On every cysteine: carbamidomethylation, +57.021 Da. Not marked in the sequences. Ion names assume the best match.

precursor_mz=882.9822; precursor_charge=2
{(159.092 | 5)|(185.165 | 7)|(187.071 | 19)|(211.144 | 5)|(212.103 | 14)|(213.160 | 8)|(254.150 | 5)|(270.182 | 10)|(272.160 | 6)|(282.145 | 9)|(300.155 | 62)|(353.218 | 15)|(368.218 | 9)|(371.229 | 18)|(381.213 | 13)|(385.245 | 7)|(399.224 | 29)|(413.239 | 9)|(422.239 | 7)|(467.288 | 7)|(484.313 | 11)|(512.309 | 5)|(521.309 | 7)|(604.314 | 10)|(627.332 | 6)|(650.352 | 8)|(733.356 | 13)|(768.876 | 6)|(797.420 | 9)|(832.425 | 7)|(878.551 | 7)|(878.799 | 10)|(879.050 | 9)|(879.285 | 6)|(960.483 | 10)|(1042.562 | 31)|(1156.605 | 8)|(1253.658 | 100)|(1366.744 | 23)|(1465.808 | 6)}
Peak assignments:
604.314,y4
733.356,y5
832.425,y6
1042.562,y8
1156.605,y9
1253.658,y10
627.332,y10²⁺
1366.744,y11
1465.808,y12
187.071,b2
300.155,b3
399.224,b4
512.309,b5
282.145,b3-H2O
381.213,b4-H2O
272.160,a3
371.229,a4
484.313,a5
185.165,int. LV-CO
211.144,int. LP
212.103,int. PN
213.160,int. LV
270.182,int. GLV
422.239,int. LPNP
521.309,int. PNPLV
650.352,int. PNPLVE
Possible sequences:
* EGLVLPNPLVEFYFK (99%)
Modified residues: none | Elemental formula: C87H129N17O22 | Calculated monoisotopic mass: 1763.9498 Da | Error: +0.0 ppm | Intensity explained: 79% | Bonds covered: 9 of 14 | From protein: Phosphoribosylaminoimidazole-succinocarboxamide synthase (purC, P73471) | Protein positions: 122-136 | Residues whose order the peaks leave open: E1-G2, P8-L9, F12-K15

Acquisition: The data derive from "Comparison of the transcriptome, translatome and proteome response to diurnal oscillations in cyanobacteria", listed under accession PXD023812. Taxon: Synechocystis sp. PCC 6803 substr. GT-I. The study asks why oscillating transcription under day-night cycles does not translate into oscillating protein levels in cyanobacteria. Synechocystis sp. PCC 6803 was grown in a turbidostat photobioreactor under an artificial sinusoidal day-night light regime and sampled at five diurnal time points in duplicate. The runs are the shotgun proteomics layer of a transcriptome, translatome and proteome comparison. Digestion was done with trypsin. The peptide ions were fragmented by HCD; the mass spectrometer was Q Exactive HF.